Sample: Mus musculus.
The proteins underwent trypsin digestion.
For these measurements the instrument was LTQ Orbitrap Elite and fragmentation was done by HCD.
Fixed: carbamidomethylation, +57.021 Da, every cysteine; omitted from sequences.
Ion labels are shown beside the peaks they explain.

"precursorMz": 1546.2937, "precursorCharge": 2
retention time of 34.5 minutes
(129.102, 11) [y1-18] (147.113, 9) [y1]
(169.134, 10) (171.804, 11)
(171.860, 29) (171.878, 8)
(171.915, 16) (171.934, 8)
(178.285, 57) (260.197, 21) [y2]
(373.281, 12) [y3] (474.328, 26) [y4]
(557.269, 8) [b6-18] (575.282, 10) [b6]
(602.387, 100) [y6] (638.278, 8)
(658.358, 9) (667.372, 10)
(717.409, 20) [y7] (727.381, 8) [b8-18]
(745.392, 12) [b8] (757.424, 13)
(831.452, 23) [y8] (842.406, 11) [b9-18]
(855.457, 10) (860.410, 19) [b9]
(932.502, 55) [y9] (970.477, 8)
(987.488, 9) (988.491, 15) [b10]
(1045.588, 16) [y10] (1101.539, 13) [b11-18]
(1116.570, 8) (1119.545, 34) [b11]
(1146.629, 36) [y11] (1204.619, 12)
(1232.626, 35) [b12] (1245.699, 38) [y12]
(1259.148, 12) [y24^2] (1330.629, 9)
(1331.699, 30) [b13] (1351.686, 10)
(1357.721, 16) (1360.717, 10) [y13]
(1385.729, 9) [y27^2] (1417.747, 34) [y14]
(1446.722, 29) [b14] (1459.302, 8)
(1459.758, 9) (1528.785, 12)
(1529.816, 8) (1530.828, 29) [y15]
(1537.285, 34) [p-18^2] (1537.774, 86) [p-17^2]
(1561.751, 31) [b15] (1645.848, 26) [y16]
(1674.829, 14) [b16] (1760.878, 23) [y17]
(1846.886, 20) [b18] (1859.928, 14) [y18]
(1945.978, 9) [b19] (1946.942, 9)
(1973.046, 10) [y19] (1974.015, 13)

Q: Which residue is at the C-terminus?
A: K = lysine.

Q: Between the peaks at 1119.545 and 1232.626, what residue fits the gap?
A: Between the peaks lies a gap of 113.081, matching leucine or isoleucine (L/I), for which the residue mass is 113.084.

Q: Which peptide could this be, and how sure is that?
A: SSFGPVGLDKMLVDDIGDVTITNDGATILK
Certainty: 0.99

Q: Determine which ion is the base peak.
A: Assignment for m/z 602.387: y6, i.e. the last 6 residues (GATILK), charge 1+.